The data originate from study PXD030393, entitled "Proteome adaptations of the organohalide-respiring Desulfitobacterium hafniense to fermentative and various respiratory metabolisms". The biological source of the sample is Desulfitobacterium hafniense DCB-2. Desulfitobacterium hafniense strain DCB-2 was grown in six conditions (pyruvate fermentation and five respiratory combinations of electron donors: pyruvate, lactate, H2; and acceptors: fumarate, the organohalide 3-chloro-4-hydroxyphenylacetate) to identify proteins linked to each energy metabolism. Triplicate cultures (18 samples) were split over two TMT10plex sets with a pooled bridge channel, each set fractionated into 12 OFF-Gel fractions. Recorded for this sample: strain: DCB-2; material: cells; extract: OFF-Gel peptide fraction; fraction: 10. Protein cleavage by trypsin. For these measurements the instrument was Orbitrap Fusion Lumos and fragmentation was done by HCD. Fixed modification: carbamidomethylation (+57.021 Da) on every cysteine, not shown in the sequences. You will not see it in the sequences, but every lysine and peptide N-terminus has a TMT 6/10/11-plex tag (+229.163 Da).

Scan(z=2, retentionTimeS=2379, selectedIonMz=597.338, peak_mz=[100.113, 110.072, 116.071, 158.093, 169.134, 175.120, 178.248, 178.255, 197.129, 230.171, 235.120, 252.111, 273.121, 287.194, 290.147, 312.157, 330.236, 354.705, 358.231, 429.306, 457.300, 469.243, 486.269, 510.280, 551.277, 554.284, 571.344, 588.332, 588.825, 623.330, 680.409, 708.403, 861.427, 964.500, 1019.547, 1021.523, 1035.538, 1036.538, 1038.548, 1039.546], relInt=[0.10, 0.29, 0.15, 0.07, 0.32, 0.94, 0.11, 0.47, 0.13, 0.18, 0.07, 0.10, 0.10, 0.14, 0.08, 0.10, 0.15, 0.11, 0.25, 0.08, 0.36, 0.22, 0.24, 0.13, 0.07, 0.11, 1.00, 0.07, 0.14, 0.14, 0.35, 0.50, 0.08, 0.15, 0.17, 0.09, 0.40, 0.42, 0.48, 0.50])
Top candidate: GAVNHPVDR
Conf.: almost certain
Modified residues: only the fixed ones; Explained intensity: 67%; Organism: Desulfitobacterium hafniense
Interpreted peaks:
immonium H 110.07
y_1-17 158.09
int(PV-28) 169.13
y_1 175.12
int(PV) 197.13
intact tag 230.17
int(HP) 235.12
int(NH) 252.11
y_2-17 273.12
b_1 287.19
y_2 290.15
int(PVD) 312.16
a_2 330.24
b_5^2+ 354.71
b_2 358.23
a_3 429.31
b_3 457.30
y_4-17 469.24
y_4 486.27
b_8^2+ 510.28
b_4 571.34
precursor-18^2+ 588.33
precursor-17^2+ 588.83
y_5 623.33
a_5 680.41
b_5 708.40
b_8 1019.55